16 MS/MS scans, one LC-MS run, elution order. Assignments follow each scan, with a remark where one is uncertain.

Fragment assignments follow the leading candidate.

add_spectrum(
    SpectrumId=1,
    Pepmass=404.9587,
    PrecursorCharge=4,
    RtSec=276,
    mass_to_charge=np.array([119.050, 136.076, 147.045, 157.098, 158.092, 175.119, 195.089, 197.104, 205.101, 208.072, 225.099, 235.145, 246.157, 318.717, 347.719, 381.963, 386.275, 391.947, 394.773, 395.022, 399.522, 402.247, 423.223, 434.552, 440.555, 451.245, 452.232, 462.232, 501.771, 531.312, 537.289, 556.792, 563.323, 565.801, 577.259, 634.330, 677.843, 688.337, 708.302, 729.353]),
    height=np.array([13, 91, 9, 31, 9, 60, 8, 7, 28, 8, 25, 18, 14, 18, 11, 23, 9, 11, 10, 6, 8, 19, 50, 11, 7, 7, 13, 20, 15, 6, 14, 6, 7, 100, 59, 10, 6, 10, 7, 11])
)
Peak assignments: y(1) 175.119, y(3) 402.247, y(6) 688.337, y(8)(2+) 451.245, y(9)(2+) 501.771, y(10)(2+) 537.289, y(11)(2+) 565.801, y(12)(2+) 634.330, y(12)(3+) 423.223, y(13)(2+) 677.843, y(13)(3+) 452.232, y(1)-NH3 158.092, y(11)-H2O(2+) 556.792, a(2) 235.145, internal HG 195.089, internal SH-CO 197.104, internal SH 225.099, Y immonium 136.076
Proposed peptide: YVSHGATGK[Dimethyl]GNDQVR
Confidence: highly likely, 85%

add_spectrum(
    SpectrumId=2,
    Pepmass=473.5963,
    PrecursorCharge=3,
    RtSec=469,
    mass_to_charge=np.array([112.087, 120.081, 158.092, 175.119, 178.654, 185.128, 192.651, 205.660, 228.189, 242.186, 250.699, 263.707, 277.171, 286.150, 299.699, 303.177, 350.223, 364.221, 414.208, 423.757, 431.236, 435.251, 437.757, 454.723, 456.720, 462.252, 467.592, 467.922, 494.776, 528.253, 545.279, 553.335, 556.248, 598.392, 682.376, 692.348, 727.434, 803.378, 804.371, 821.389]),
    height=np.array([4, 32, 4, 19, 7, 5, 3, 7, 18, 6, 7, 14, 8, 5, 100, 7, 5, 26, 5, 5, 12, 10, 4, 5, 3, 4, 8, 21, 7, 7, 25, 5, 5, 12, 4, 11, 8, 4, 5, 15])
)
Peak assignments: y(1) 175.119, y(2) 303.177, y(3) 431.236, y(4) 545.279, y(5) 692.348, y(6) 821.389, b(3)(2+) 192.651, b(4)(2+) 242.186, b(5) 598.392, b(5)(2+) 299.699, b(6) 727.434, b(6)(2+) 364.221, b(7)(2+) 437.757, b(8)(2+) 494.776, y(1)-NH3 158.092, y(2)-NH3 286.150, y(3)-NH3 414.208, y(4)-NH3 528.253, y(6)-H2O 803.378, parent-H2O(3+) 467.592, parent-NH3(3+) 467.922, R-NH3 immonium 112.087, F immonium 120.081
Proposed peptide: [Dimethyl]-KK[Dimethyl]AVDEFNQQR
Confidence: highly likely, 90%

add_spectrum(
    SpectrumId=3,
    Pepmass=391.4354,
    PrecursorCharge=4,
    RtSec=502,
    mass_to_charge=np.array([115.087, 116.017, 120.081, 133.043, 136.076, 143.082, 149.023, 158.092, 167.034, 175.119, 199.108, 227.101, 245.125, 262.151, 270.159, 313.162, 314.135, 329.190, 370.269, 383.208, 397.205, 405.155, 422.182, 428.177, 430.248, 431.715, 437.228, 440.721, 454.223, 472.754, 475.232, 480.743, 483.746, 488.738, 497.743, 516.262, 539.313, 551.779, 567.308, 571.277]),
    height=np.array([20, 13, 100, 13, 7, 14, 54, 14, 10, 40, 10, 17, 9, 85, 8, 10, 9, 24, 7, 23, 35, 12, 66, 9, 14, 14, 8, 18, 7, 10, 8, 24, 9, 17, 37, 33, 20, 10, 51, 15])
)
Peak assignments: y(1) 175.119, y(2) 262.151, y(3) 422.182, b(3) 430.248, b(4) 567.308, b(6)(2+) 397.205, b(7)(2+) 440.721, b(8)(2+) 497.743, b(9)(2+) 571.277, y(1)-NH3 158.092, y(2)-NH3 245.125, y(3)-NH3 405.155, b(7)-H2O(2+) 431.715, b(8)-H2O(2+) 488.738, a(4) 539.313, internal PE-CO 199.108, internal PE 227.101, internal PES 314.135, internal PESN 428.177, internal C[Carbamidomethyl]K[Dimethyl]H 454.223, F immonium 120.081, C(cam) immonium 133.043
Proposed peptide: IC[Carbamidomethyl]K[Dimethyl]HPESNFC[Carbamidomethyl]SR
Confidence: highly likely, 85%

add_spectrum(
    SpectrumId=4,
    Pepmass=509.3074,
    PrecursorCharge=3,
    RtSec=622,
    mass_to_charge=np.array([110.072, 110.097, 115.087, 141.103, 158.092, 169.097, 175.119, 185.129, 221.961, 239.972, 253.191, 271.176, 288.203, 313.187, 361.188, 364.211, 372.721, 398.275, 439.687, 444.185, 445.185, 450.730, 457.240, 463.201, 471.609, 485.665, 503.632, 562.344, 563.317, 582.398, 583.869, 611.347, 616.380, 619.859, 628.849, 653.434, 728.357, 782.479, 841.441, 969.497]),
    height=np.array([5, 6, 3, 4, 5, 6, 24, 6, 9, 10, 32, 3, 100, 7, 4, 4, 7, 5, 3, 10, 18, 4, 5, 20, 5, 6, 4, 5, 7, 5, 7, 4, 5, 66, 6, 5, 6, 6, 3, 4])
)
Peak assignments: y(1) 175.119, y(2) 288.203, y(5) 616.380, y(6)(2+) 372.721, y(11)(2+) 628.849, y(12)(3+) 471.609, b(3) 398.275, b(5) 582.398, b(6) 653.434, b(7) 782.479, b(10)(2+) 562.344, b(11)(2+) 619.859, y(1)-NH3 158.092, y(2)-NH3 271.176, y(6)-NH3(2+) 364.211, b(2)-NH3 253.191, b(11)-NH3(2+) 611.347, parent-NH3(3+) 503.632, internal LA 185.129, internal QLA 313.187, internal QGK[Dimethyl]D 457.240
Proposed peptide: LK[Dimethyl]QLAAEQGK[Dimethyl]DIR
Confidence: highly likely, 90%

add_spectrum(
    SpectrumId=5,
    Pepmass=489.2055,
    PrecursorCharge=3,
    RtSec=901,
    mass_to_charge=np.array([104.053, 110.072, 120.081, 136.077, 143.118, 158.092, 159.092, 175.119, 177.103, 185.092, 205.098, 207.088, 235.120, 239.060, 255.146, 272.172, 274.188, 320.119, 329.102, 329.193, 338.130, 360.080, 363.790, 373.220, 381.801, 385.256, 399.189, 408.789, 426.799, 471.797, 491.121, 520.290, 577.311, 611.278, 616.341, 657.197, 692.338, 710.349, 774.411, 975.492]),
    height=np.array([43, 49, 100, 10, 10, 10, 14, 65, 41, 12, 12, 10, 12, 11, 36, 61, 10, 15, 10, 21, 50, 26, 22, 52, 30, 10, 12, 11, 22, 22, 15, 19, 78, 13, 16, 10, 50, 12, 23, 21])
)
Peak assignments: y(1) 175.119, y(2) 272.172, y(3) 373.220, y(4) 520.290, y(5) 577.311, y(6) 692.338, y(9) 975.492, b(3) 491.121, y(1)-NH3 158.092, y(2)-NH3 255.146, b(5)-H2O 657.197, b(5)-H2O(2+) 329.102, internal GF-CO 177.103, internal PS 185.092, internal GF 205.098, internal HP 235.120, internal C[Cysteinyl]H 360.080, internal PSVD 399.189, M immonium 104.053, H immonium 110.072, F immonium 120.081
Proposed peptide: MC[Cysteinyl]HPSVDGFTPR
Confidence: highly likely, 85%

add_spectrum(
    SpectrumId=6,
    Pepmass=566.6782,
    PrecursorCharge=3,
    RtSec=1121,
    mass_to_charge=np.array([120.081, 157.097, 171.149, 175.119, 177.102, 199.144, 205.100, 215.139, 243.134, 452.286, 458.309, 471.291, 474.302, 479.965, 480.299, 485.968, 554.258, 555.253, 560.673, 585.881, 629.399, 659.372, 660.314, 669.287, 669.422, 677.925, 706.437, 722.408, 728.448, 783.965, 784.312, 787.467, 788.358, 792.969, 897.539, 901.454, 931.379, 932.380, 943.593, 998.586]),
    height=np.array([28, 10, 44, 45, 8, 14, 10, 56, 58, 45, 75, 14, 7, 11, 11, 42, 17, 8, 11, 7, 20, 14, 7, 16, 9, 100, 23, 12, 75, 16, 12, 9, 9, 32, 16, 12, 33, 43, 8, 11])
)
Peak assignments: y(1) 175.119, y(4) 458.309, y(7) 787.467, y(8) 943.593, y(10)(2+) 585.881, y(11)(2+) 629.399, y(12)(2+) 677.925, y(12)(3+) 452.286, y(13)(2+) 728.448, y(13)(3+) 485.968, y(14)(2+) 792.969, b(2) 243.134, y(14)-H2O(2+) 783.965, a(2) 215.139, parent-H2O(3+) 560.673
Proposed peptide: LETPSAK[Dimethyl]K[Dimethyl]LTDIGIR
Confidence: highly likely, 85%

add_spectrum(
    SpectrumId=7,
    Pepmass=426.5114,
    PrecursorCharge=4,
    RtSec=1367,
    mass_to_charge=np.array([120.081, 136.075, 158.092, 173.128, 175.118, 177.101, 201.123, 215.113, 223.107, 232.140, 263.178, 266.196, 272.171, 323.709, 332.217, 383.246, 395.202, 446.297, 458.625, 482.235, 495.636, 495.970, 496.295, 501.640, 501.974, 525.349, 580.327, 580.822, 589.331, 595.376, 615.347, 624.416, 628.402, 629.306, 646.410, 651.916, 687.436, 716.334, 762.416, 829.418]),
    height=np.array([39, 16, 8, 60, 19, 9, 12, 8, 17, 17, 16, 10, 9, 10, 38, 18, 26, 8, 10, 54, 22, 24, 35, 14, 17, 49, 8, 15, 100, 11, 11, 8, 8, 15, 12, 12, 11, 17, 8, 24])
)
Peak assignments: y(1) 175.118, y(2) 272.171, y(4) 525.349, y(4)(2+) 263.178, y(5) 624.416, y(9)(2+) 595.376, y(10)(2+) 651.916, y(11)(2+) 687.436, y(11)(3+) 458.625, y(12)(3+) 501.640, b(2) 201.123, y(1)-NH3 158.092, a(2) 173.128, F immonium 120.081, Y immonium 136.075, y(12)(3+) iso1 501.974
Proposed peptide: TVEALYK[Dimethyl]FVVPK[Dimethyl]PR
Confidence: highly likely, 85%

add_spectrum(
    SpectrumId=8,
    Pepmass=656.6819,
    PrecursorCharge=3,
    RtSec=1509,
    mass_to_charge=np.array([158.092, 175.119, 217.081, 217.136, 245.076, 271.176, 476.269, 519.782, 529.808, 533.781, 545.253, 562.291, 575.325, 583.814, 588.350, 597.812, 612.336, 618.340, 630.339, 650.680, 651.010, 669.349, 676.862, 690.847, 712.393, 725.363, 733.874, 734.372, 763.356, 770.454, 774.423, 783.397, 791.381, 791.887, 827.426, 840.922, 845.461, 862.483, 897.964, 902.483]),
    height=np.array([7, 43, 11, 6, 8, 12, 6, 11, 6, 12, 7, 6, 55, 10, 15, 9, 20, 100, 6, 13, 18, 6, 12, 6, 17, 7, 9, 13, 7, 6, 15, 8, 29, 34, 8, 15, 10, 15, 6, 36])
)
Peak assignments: y(1) 175.119, y(5) 588.350, y(6) 774.423, y(7) 845.461, y(8) 902.483, y(9)(2+) 529.808, y(12)(2+) 712.393, y(15)(2+) 862.483, y(15)(3+) 575.325, y(16)(3+) 618.340, b(2) 245.076, b(5) 545.253, b(7) 763.356, b(9)(2+) 533.781, b(10)(2+) 562.291, b(11)(2+) 597.812, b(12)(2+) 690.847, b(13)(2+) 734.372, b(14)(2+) 791.381, b(15)(2+) 840.922, y(1)-NH3 158.092, y(2)-NH3 271.176, b(13)-H2O(2+) 725.363, a(2) 217.081, parent-H2O(3+) 650.680, parent-NH3(3+) 651.010, b(14)(2+) iso1 791.887
Proposed peptide: DEGSK[Dimethyl]AFFK[Dimethyl]GAWSNVLR
Confidence: highly likely, 85%

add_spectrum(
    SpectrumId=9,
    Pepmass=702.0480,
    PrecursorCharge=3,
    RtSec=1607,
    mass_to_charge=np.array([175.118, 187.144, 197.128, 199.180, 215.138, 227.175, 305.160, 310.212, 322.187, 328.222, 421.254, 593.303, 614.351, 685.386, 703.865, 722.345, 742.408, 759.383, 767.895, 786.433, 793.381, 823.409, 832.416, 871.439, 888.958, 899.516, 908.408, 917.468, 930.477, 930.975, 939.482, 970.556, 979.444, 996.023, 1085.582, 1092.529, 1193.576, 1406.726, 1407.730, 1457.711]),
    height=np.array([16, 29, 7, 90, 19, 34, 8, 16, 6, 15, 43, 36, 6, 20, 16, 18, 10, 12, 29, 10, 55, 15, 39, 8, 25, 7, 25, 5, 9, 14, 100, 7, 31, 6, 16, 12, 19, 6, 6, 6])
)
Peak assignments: y(1) 175.118, y(2) 322.187, y(3) 421.254, y(5) 593.303, y(6) 722.345, y(7) 793.381, y(8) 908.408, y(9) 979.444, y(10) 1092.529, y(11) 1193.576, y(13) 1406.726, y(13)(2+) 703.865, y(14)(2+) 767.895, y(15)(2+) 832.416, y(16)(2+) 888.958, y(17)(2+) 939.482, y(18)(2+) 996.023, b(2) 227.175, b(3) 328.222, y(2)-NH3 305.160, y(14)-NH3(2+) 759.383, y(15)-H2O(2+) 823.409, y(17)-H2O(2+) 930.477, y(17)-NH3(2+) 930.975, b(3)-H2O 310.212, a(2) 199.180, internal IT-CO 187.144, internal IT-H2O 197.128, internal IT 215.138, y(13) iso1 1407.730
Proposed peptide: LITLEQGK[Dimethyl]TLADAEGDVFR
Confidence: highly likely, 90%

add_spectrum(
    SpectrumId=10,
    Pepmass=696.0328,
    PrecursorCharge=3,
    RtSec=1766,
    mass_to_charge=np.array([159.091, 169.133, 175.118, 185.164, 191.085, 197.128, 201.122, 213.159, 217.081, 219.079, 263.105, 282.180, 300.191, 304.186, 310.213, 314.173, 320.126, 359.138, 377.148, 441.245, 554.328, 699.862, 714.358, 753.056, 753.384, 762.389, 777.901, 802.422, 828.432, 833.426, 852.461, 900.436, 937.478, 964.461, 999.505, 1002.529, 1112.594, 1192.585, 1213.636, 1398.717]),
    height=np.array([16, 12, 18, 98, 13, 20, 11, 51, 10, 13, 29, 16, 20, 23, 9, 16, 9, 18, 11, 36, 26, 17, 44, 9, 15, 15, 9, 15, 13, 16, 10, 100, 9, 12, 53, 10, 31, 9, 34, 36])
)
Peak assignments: y(2) 304.186, y(3) 441.245, y(4) 554.328, y(5) 714.358, y(6) 900.436, y(7) 999.505, y(8) 1112.594, y(9) 1213.636, y(11) 1398.717, y(11)(2+) 699.862, y(13)(2+) 777.901, y(14)(2+) 828.432, b(2) 213.159, b(3) 300.191, b(3)-H2O 282.180, a(2) 185.164, internal SM-CO 191.085, internal LS 201.122, internal SM 219.079, internal SMT 320.126, internal SMTG 377.148, W immonium 159.091
Proposed peptide: VLSMTGVGQTLVWC[Carbamidomethyl]LHK[Dimethyl]E
Confidence: highly likely, 90%

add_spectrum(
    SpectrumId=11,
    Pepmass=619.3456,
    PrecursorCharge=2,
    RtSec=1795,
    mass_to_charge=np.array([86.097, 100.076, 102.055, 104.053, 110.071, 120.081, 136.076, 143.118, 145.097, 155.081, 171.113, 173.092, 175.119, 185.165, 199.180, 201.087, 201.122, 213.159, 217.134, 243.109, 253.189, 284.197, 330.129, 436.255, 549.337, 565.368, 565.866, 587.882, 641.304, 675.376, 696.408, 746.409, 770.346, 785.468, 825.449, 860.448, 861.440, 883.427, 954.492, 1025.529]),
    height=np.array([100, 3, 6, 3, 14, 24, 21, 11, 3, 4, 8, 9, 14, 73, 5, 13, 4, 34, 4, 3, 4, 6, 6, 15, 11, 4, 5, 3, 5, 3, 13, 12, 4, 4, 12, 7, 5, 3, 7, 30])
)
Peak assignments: y(3) 436.255, y(4) 549.337, y(5) 696.408, y(6) 825.449, y(7) 954.492, y(8) 1025.529, b(2) 213.159, b(3) 284.197, a(2) 185.165, internal VA-CO 143.118, internal VA 171.113, internal AE-CO 173.092, internal AE 201.087, internal AEE 330.129, L/I immonium 86.097, E immonium 102.055, F immonium 120.081
Proposed peptide: IVAEEFLK[Dimethyl]NF
Confidence: highly likely, 85%

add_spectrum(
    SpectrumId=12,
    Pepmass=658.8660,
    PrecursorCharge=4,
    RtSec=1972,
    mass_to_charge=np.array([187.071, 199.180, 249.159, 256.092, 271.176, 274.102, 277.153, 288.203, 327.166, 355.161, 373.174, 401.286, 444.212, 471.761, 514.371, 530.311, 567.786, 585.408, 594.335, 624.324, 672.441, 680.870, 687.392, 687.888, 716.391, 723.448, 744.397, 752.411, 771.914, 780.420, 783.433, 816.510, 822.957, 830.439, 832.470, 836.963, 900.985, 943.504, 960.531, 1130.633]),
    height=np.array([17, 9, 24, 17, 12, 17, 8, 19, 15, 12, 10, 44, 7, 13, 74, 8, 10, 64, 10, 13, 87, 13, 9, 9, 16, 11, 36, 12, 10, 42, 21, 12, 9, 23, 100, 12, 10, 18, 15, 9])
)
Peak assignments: y(2) 288.203, y(3) 401.286, y(4) 514.371, y(5) 585.408, y(6) 672.441, y(7) 832.470, y(8) 960.531, y(10) 1130.633, b(2) 187.071, b(3) 274.102, b(4) 373.174, b(5) 444.212, b(10)(2+) 567.786, b(11)(2+) 624.324, b(12)(2+) 680.870, b(13)(2+) 716.391, b(15)(2+) 780.420, b(16)(2+) 836.963, b(17)(2+) 900.985, y(2)-NH3 271.176, y(8)-NH3 943.504, y(8)-H2O(2+) 471.761, b(3)-H2O 256.092, b(4)-H2O 355.161, b(15)-NH3(2+) 771.914
Proposed peptide: ADSVAWNPHK[Dimethyl]LLAAGLQC[Carbamidomethyl]SALLLR
Confidence: more likely than not, 80%

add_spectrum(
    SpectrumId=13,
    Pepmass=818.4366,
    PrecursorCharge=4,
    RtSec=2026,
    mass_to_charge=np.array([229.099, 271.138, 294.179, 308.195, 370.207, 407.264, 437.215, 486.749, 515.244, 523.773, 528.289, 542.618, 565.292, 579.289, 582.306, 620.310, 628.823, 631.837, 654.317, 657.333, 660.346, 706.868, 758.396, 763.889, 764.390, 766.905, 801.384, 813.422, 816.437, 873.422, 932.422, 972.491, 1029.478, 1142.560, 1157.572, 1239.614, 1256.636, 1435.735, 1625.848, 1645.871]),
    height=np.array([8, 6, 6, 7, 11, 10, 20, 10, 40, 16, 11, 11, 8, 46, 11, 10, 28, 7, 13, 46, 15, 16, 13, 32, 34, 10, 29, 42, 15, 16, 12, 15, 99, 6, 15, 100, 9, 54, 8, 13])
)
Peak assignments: y(6) 654.317, y(7) 801.384, y(8) 932.422, y(9) 1029.478, y(9)(2+) 515.244, y(10) 1142.560, y(11) 1239.614, y(11)(2+) 620.310, y(13) 1435.735, y(15) 1645.871, b(4) 528.289, b(6) 758.396, b(7) 873.422, b(7)(2+) 437.215, b(8) 972.491, b(8)(2+) 486.749, b(10) 1157.572, b(10)(2+) 579.289, b(11) 1256.636, b(11)(2+) 628.823, b(12)(2+) 657.333, b(13)(2+) 706.868, b(14)(2+) 763.889, b(15) 1625.848, b(15)(2+) 813.422, b(15)(3+) 542.618, internal PM 229.099, internal GVN 271.138, internal PVP 294.179, internal PIP 308.195, internal VGVN 370.207, internal VPIP 407.264, b(14)(2+) iso1 764.390
Proposed peptide: [Dimethyl]-KYAHMVDVGQVGVNVPIPVPLPMFSFTGSR
Confidence: highly likely, 85%

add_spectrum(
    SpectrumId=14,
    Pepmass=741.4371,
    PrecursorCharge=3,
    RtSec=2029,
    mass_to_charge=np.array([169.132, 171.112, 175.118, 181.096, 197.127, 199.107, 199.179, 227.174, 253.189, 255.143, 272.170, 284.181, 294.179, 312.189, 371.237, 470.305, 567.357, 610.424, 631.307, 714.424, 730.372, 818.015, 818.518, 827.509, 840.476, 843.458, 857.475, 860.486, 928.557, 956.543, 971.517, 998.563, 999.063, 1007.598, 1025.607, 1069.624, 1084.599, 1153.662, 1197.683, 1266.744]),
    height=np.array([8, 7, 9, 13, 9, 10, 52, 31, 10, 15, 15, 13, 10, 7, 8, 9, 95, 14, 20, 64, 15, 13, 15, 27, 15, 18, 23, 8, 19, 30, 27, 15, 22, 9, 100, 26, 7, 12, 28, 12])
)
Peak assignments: y(1) 175.118, y(2) 272.170, y(3) 371.237, y(4) 470.305, y(5) 567.357, y(5)(2+) 284.181, y(6) 714.424, y(7) 827.509, y(8) 928.557, y(9) 1025.607, y(10) 1153.662, y(11) 1266.744, y(14)(2+) 818.015, y(17)(2+) 998.563, b(2) 227.174, b(7) 857.475, b(8) 956.543, b(9) 1069.624, b(10) 1197.683, y(2)-NH3 255.143, y(9)-H2O 1007.598, a(2) 199.179, internal PV-CO 169.132, internal PT-CO 171.112, internal PT-H2O 181.096, internal PV 197.127, internal PT 199.107, internal PTI-H2O 294.179, internal PTI 312.189, y(14)(2+) iso1 818.518, y(17)(2+) iso1 999.063
Proposed peptide: LLMDDLK[Dimethyl]VLQPTIFPVVPR
Confidence: highly likely, 85%

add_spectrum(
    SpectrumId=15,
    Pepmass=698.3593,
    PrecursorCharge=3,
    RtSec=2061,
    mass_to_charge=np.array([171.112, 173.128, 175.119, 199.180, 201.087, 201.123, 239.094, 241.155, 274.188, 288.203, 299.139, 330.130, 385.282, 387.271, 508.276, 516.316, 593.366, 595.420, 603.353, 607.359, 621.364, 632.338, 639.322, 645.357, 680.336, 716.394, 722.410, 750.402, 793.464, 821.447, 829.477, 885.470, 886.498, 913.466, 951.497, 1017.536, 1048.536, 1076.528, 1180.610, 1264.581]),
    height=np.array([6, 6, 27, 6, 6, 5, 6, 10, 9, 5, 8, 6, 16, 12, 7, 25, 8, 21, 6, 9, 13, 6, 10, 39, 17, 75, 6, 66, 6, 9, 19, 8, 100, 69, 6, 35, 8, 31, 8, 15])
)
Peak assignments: y(1) 175.119, y(2) 274.188, y(3) 387.271, y(4) 516.316, y(5) 645.357, y(6) 716.394, y(7) 829.477, y(8) 886.498, y(9) 1017.536, y(10) 1180.610, b(4) 508.276, b(5) 621.364, b(6) 750.402, b(7) 913.466, b(8) 1076.528, b(10) 1264.581, b(2)-NH3 241.155, b(5)-H2O 603.353, b(11)-H2O(2+) 680.336, a(5) 593.366, a(6) 722.410, a(7) 885.470, a(8) 1048.536, internal GL 171.112, internal SL-CO 173.128, internal AE 201.087, internal SL 201.123, internal AEE 330.130
Proposed peptide: TK[Dimethyl]YSLEYYMGLAEELVR
Confidence: highly likely, 85%

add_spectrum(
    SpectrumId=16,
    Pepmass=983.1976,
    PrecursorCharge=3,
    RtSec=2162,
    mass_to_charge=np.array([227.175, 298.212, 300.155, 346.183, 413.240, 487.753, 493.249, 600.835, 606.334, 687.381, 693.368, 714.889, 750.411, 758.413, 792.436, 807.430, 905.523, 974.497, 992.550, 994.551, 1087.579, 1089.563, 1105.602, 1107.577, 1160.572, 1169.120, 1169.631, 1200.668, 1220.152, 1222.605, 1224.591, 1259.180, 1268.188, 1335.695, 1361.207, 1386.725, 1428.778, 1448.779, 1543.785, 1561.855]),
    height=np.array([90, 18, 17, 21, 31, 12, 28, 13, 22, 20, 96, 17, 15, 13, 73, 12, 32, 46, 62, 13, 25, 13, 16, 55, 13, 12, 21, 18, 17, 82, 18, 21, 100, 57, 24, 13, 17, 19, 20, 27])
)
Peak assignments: y(3) 346.183, y(4) 493.249, y(5) 606.334, y(6) 693.368, y(7) 792.436, y(8) 905.523, y(9) 992.550, y(10) 1107.577, y(11) 1222.605, y(12) 1335.695, y(13) 1448.779, y(14) 1561.855, y(22)(2+) 1169.120, y(24)(2+) 1268.188, y(26)(2+) 1361.207, b(2) 227.175, b(3) 298.212, b(4) 413.240, b(14) 1386.725, b(15)(2+) 750.411, y(10)-H2O 1089.563, y(18)-NH3(2+) 994.551, y(24)-H2O(2+) 1259.180, internal LAD 300.155, y(22)(2+) iso1 1169.631
Proposed peptide: LLADPTGAFGK[Dimethyl]ATDLLLDDSLVSLFGNR
Confidence: more likely than not, 80%

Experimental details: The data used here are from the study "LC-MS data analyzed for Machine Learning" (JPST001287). The sample is from Mus musculus. Conditions of this sample: strain: C57BL/6; material: liver; health: healthy adult male; extract: tryptic and Lys-C peptides; mix: light and heavy dimethyl-labelled liver digest 1:1. The proteins had been digested by trypsin. Spectra from Q Exactive.